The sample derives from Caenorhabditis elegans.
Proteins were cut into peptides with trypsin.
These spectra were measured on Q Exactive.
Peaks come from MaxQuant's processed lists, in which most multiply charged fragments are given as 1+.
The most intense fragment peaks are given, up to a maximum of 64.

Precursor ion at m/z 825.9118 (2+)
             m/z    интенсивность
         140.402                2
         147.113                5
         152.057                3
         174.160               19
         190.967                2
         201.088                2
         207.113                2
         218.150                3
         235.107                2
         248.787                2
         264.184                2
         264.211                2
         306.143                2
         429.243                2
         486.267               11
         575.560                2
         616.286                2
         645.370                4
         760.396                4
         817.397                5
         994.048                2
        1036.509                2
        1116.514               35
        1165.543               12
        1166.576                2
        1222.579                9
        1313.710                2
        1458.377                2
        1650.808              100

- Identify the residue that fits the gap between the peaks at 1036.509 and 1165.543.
  Between the peaks lies a gap of 129.034, matching glutamate (E), for which the residue mass is 129.043.

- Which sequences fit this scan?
  RFLIDDEFEGPNAK, very high

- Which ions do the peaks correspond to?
  1650.808 is p; 1165.543 is b(9); 486.267 is y(5); 1222.579 is b(10); 147.113 is y(1); 817.397 is p-NH3(2+); 760.396 is b(6); 645.370 is b(5); 218.150 is y(2); 429.243 is y(4); 1036.509 is b(8)

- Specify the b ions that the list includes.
  b5, b6, b8, b9 and b10.